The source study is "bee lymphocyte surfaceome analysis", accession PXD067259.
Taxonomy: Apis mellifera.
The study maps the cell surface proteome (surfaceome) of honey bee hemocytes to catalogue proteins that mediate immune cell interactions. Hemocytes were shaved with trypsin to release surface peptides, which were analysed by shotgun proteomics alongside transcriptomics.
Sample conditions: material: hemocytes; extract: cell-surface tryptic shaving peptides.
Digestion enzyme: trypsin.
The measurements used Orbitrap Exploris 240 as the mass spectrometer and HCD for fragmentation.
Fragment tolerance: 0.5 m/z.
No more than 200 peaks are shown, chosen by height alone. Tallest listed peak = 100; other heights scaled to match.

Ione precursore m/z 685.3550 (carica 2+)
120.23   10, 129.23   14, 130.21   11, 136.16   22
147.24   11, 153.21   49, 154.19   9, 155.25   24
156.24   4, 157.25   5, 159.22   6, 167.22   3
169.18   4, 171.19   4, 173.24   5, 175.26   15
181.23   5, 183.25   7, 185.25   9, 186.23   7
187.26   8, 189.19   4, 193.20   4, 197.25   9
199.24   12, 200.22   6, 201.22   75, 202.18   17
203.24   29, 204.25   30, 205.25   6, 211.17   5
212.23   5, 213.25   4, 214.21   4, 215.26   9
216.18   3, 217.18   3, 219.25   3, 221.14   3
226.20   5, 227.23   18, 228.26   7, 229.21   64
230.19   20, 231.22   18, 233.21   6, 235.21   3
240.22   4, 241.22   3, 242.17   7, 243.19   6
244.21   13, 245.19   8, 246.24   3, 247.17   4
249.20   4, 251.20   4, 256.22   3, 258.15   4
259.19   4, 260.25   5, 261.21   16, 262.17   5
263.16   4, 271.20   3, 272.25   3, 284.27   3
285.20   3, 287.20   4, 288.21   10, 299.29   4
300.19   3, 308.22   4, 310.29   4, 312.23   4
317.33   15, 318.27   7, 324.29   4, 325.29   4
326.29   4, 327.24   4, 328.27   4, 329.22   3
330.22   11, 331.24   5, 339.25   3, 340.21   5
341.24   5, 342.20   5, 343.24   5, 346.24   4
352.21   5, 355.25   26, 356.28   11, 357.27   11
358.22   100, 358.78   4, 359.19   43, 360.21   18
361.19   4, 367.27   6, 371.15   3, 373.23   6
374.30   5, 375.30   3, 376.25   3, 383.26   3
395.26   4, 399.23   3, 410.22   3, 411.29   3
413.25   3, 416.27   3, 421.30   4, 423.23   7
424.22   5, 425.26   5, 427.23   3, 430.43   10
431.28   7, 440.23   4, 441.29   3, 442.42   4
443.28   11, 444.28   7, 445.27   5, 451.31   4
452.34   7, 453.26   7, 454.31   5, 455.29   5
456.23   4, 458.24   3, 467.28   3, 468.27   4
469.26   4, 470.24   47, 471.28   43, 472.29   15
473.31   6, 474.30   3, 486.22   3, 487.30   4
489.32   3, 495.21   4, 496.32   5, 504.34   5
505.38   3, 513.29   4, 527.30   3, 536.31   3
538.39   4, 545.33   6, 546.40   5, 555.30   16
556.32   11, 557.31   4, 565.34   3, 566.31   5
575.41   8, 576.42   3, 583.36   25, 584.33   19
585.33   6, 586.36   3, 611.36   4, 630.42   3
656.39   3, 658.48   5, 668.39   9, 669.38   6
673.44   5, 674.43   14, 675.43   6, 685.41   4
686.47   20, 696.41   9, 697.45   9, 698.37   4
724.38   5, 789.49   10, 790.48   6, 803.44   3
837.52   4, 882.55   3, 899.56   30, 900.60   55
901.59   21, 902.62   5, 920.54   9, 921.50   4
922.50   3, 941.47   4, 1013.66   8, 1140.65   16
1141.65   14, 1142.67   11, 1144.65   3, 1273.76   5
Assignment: PMEIPEQDILGK [very high]
Modifications: none; Precursor mass error: -0.3 ppm; Intensity explained: 23%; Cleavages seen: 9 of 11; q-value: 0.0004; From protein: Cyclin-dependent kinase 10 (LOC409462, A0A7M7R3N6); Protein positions: 48-59; Species: Apis mellifera; Observed mass: 1368.695 Da; Residues the ladder does not order: P1-M2, P5-E6
Matched peaks:
m/z 147.24: y1
m/z 204.25: y2
m/z 317.33: y3
m/z 430.43: y4
m/z 545.33: y5
m/z 673.44: y6
m/z 899.56: y8
m/z 1141.65: y10
m/z 229.21: b2
m/z 358.22: b3
m/z 129.23: y1-18
m/z 299.29: y3-18
m/z 882.55: y8-17
m/z 211.17: b2-18
m/z 340.21: b3-18
m/z 201.22: a2
m/z 330.22: a3
m/z 443.28: a4
m/z 1142.67: y10 13C